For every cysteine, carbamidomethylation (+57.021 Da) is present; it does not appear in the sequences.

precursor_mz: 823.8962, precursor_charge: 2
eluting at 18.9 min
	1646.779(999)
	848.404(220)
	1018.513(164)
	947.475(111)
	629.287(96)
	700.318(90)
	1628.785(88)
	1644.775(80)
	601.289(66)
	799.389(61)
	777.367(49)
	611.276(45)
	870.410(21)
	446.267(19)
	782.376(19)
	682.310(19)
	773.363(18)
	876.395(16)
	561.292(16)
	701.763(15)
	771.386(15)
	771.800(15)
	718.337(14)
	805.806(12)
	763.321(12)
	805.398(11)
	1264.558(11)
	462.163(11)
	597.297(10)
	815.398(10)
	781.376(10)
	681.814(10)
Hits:
1) GGSGEQIAVASEDATVR (probable, 90%)
Molecular formula: C66H111N21O28; Calculated mass: 1645.7907 Da; Precursor mass error: -7.8 ppm; Explained intensity: 86%; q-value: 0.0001; From protein: Elongator complex protein 2 (PDIGIT_LOCUS5650, A0A9W4UE38); Organism: Periconia digitata; Neutral mass: 1645.778 Da; Order not fixed by the main ion series: G1-I7, S11-E12, A14-R17
Matched peaks:
446.267,y4
561.292,y5
601.289,a7
611.276,b7-18
629.287,b7
682.310,b8-18
700.318,b8
777.367,y7
781.376,b9-18
782.376,b9-17
799.389,b9
815.398,precursor-17^2+
848.404,y8
870.410,b10
947.475,y9
1018.513,y10
1646.779,precursor

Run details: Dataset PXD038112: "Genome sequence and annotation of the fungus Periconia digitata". Source species: Periconia digitata. Sample conditions: strain: Y3 (CNCM I-4278); material: mycelium. The digestion used trypsin. Instrument | timsTOF Pro.